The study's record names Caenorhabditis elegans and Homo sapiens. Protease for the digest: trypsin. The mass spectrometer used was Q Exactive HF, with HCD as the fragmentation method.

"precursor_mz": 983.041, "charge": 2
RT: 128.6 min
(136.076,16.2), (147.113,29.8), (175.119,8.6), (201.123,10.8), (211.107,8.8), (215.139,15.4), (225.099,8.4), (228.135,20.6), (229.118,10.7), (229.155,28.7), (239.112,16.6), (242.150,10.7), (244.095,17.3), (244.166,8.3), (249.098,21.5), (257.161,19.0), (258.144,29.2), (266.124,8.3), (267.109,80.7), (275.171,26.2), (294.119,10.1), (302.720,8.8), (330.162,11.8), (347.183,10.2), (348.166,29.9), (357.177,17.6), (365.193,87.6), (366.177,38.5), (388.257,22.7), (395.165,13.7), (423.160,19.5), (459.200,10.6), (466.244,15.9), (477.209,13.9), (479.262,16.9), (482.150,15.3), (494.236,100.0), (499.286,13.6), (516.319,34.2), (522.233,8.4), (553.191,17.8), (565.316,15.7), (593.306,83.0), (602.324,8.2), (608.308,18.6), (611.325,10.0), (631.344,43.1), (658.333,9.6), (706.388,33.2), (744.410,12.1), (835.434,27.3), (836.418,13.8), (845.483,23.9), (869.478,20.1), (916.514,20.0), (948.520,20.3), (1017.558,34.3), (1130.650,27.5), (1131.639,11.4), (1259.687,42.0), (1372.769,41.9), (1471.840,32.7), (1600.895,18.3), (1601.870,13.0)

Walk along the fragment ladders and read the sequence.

A neutral mass of 1964.067 Da follows from the precursor at m/z 983.041 with charge 2+.

From the C-terminus, the y series, with water plus one proton (19.018) as its origin:
y1 147.113: +128.095 = K
y2 275.171: +128.058 = Q
y3 388.257: +113.086 = L/I
y4 516.319: +128.062 = Q
y5 631.344: +115.025 = D
y7 845.483: +214.139 = a gap that could be L/I + T
y8 916.514: +71.031 = A
y9 1017.558: +101.044 = T
y10 1130.650: +113.092 = L/I
y11 1259.687: +129.037 = E
y12 1372.769: +113.082 = L/I
y13 1471.840: +99.071 = V
y14 1600.895: +129.055 = E
Last y -> MH+ (whole peptide): 364.18 = residues not identified by this step

Here is the b series, read from the N-terminus and starting from a proton (1.007):
b2 228.135: +227.128 = a gap that could be A + R, or L/I + N, or Q + V
b3 365.193: +137.058 = H
b4 494.236: +129.043 = E
b5 593.306: +99.070 = V
b6 706.388: +113.082 = L/I
b7 835.434: +129.046 = E
b8 948.520: +113.086 = L/I

What the steps support is [227.128 Da]HEVLELTA[214.139 Da]DQLQK; they leave the rest open. L = Leu or Ile.

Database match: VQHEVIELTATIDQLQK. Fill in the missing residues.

VQ weighs 227.127, for the gap of 227.128.
TI weighs 214.132, for the gap of 214.139.
Its calculated mass is 1964.058 Da, and the precursor gives 1964.067.

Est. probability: 99%
Marked peaks: y1 147.113, y2 275.171, y3 388.257, y4 516.319, y5 631.344, y7 845.483, y8 916.514, y9 1017.558, y10 1130.650, y11 1259.687, y12 1372.769, y13 1471.840, y14 1600.895, y15++ 869.478, b2 228.135, b3 365.193, b4 494.236, b5 593.306, b6 706.388, b7 835.434, b8 948.520, b11++ 611.325, y2-H2O 257.161, y2-NH3 258.144, y4-NH3 499.286, b2-NH3 211.107, b3-H2O 347.183, b3-NH3 348.166, b4-NH3 477.209, b8-NH3++ 466.244, b11-H2O++ 602.324, int. EV-CO 201.123, int. LT 215.139, int. EV 229.118, int. HE-CO 239.112, int. QL 242.150, int. DQ 244.095, int. HE-H2O 249.098, int. QH 266.124, int. HE 267.109, int. IDQ 357.177, int. HEV 366.177, int. HEVI 479.262